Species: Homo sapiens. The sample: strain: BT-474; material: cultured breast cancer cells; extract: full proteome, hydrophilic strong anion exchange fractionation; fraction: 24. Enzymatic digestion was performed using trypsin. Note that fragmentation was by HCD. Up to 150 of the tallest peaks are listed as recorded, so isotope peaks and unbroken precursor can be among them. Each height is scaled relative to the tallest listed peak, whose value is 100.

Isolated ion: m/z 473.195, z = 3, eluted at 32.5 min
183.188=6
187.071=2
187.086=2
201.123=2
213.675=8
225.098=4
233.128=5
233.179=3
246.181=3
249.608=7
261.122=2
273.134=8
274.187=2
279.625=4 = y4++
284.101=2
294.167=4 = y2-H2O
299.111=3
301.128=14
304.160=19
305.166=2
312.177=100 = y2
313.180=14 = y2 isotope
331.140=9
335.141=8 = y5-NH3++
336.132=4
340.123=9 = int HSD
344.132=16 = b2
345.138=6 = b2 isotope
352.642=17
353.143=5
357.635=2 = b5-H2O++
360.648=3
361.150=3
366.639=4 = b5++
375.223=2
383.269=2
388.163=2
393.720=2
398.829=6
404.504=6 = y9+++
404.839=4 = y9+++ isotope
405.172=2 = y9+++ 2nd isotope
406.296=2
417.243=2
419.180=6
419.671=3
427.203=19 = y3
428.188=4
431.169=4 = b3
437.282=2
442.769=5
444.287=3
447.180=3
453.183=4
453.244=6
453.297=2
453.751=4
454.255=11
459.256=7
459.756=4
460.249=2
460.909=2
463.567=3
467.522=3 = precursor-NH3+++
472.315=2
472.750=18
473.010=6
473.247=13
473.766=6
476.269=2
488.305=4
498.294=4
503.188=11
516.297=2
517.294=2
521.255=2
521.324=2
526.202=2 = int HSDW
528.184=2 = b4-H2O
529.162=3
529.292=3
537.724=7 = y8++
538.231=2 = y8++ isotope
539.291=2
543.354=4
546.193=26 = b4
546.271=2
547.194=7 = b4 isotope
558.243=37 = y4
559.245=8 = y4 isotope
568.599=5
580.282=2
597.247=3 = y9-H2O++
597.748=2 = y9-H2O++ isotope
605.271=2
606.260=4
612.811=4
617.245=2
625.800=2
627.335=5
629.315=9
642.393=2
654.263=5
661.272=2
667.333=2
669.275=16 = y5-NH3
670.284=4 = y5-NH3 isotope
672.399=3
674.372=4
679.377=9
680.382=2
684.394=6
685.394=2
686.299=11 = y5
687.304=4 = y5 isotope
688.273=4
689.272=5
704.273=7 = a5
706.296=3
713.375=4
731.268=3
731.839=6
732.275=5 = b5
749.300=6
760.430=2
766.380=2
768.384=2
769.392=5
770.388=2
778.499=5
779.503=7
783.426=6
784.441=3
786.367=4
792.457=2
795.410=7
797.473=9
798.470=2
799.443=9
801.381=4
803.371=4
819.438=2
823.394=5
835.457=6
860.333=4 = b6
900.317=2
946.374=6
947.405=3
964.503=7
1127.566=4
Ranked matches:
- (+43.01)-YHSDWQMDHR, probability 99%
Modifications: carbamylation on the N-terminus | Elemental formula: C60H80N20O19S | Share of listed intensity explained: 40% | Cleavages seen: 8 of 9 | Organism: Homo sapiens | Measured neutral mass: 1416.563 Da | Stretches of unproven order: H9-R10